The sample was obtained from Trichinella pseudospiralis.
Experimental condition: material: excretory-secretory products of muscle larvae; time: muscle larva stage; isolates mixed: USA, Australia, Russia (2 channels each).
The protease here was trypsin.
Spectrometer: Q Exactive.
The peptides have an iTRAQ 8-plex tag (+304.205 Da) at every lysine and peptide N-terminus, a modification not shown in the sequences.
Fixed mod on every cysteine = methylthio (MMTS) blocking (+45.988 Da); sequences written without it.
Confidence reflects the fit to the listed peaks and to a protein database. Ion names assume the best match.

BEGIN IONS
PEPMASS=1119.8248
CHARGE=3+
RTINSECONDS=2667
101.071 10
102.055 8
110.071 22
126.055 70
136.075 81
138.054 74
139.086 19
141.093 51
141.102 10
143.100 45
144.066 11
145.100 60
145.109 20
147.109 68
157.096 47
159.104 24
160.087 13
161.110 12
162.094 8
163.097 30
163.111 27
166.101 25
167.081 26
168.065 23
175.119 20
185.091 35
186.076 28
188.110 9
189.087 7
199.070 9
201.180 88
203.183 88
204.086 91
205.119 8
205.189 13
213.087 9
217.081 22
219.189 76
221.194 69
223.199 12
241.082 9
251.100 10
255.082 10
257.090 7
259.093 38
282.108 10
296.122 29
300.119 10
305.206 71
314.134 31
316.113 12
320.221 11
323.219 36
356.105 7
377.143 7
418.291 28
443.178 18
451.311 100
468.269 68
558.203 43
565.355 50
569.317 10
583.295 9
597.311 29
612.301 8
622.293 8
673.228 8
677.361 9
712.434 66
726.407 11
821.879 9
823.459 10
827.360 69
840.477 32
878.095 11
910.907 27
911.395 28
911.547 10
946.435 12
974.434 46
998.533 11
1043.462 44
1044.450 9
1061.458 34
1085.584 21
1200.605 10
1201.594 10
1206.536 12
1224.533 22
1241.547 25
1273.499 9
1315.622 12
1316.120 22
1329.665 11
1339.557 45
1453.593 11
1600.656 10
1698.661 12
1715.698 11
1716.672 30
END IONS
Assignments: y1+ 451.311; y2+ 565.355; y3+ 712.434; y4+ 840.477; y6+ 998.533; y7+ 1085.584; y8+ 1200.605; y9+ 1329.665; y12++ 821.879; b1+ 468.269; b2+ 597.311; b4+ 827.360; b5+ 974.434; b6+ 1061.458; b7+ 1224.533; b8+ 1339.557; b9+ 1453.593; b10+ 1600.656; b11+ 1715.698; y4-NH3+ 823.459; b6-H2O+ 1043.462; b7-H2O+ 1206.536; b11-NH3+ 1698.661; a2+ 569.317; a5+ 946.435; internal-DPS-H2O 282.108; internal-PSE-H2O 296.122; internal-DPS 300.119; internal-PSE 314.134; internal-DNF 377.143; internal-PSEED 558.203; Q immonium 101.071; E immonium 102.055; Y immonium 136.075
First choice: YEDDFSYDNFDPSEEDSSAQFNK
Certainty: almost certain, 99%
Alternatives: none found
Mods: only the fixed ones
Backbone bonds with an ion: 18 of 22
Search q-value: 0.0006
Protein match: ADP-ribose pyrophosphatase, mitochondrial (NUDT9, A0A0V1FPS7)
Position in protein: 1097-1119
Protein's organism: Trichinella pseudospiralis
Observed mass: 3356.453 Da
Order taken from the database: P12-E14, S18-A19